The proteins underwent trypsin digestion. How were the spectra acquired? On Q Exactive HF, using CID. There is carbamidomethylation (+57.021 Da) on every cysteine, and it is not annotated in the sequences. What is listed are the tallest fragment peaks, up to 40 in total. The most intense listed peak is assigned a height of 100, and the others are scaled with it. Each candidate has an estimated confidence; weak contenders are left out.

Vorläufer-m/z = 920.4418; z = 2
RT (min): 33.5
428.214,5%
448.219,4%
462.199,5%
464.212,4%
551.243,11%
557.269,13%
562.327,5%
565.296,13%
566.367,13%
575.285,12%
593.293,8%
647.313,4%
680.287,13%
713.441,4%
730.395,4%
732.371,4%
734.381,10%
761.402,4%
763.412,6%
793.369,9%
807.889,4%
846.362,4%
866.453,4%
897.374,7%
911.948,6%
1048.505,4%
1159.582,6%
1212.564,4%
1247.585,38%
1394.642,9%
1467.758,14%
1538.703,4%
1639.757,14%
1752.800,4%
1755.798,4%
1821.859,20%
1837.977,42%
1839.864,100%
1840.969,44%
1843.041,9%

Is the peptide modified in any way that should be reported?
No modifications to list.

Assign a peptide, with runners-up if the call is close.
LSTGSFPEDLLESDSSR
Conf.: 0.99

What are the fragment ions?
mz,ion
1839.864,parent
1247.585,y11
1639.757,y15
680.287,y6
565.296,a6
575.285,b6-H2O
551.243,y5
1394.642,y12
793.369,y7
593.293,b6
428.214,b5-H2O
1538.703,y14
464.212,y4

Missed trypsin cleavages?
The peptide contains none.

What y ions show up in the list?
y4, y5, y6, y7, y11, y12, y14 and y15.

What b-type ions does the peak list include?
b6.

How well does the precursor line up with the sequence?
Taking 920.4340 as the calculated m/z, the error equals +8.5 ppm.